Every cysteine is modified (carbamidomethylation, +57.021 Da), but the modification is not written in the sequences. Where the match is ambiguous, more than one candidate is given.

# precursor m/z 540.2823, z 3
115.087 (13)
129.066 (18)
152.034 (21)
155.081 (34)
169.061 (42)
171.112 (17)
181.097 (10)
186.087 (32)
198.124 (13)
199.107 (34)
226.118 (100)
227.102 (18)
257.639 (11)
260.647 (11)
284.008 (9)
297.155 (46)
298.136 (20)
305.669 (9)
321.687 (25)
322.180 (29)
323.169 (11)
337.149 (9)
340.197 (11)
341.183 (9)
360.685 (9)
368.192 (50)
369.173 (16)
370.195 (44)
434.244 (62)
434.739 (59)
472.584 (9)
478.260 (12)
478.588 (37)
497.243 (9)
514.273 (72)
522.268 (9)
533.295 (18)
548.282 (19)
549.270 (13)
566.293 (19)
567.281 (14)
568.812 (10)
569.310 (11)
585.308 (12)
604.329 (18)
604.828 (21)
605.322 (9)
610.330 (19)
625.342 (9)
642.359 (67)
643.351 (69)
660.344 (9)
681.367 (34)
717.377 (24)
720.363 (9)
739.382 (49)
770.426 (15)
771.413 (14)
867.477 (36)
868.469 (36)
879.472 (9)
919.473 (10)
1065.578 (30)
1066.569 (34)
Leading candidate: GQPQ[+0.9840]AAPTPGAPQNRK (confidence 0.90)
Calculated monoisotopic mass: 1617.8223 Da
Observed mass: 1617.825 Da
Fragment assignments: {"169.06": "b2-NH3+", "186.09": "b2+", "226.12": "internal-PGA", "297.16": "internal-APQ", "321.69": "y5++", "323.17": "internal-PGAP", "341.18": "internal-AAPT", "369.17": "internal-PQ[+0.9840]AA", "434.24": "y8++", "478.59": "y14+++", "533.30": "y10++", "568.81": "y11++", "569.31": "y11++ isotope", "604.33": "y12++", "604.83": "y12++ isotope", "625.34": "y5-NH3+", "717.38": "y14++", "770.43": "y7+", "867.48": "y8+", "1065.58": "y10+"}

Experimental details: Organism: Homo sapiens. Fragmentation = HCD.